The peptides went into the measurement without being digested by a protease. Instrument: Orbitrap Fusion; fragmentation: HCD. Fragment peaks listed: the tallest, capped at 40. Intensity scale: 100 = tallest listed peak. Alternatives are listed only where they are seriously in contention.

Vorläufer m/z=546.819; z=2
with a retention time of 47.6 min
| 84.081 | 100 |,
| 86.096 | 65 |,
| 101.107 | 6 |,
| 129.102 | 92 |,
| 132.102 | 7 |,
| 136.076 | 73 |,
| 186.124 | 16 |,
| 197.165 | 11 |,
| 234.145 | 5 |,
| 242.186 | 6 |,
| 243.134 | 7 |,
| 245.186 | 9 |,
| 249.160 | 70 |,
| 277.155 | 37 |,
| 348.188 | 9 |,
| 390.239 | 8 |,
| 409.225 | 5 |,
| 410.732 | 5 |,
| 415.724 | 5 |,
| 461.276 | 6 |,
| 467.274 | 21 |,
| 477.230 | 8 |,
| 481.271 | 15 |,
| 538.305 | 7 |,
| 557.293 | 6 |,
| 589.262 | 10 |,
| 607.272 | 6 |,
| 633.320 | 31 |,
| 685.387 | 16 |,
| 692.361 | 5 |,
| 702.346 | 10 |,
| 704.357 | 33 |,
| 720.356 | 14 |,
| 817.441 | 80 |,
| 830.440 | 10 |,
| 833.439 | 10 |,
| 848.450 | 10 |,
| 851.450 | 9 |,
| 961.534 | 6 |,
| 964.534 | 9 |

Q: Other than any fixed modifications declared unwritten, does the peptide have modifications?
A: No, none.

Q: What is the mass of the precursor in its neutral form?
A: It is 1091.623 Da, since (m/z − 1.00728) × 2 gives that value.

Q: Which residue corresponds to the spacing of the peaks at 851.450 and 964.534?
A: The gap amounts to 113.084; the matching residue is leucine or isoleucine (L/I) at residue mass 113.084.

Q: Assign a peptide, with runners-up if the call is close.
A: KLEEGKYLI
ID confidence: 0.99

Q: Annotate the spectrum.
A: y1 132.10 | y2 245.19 | y7 851.45 | y8 964.53 | b2 242.19 | b5 557.29 | b6 685.39 | b7 848.45 | b8 961.53 | b8(2+) 481.27 | y3-H2O 390.24 | y7-H2O 833.44 | b7-H2O 830.44 | b7-H2O(2+) 415.72 | a1 101.11 | p-NH3(2+) 538.31 | K-NH3 immonium 84.08 | L/I immonium 86.10 | Y immonium 136.08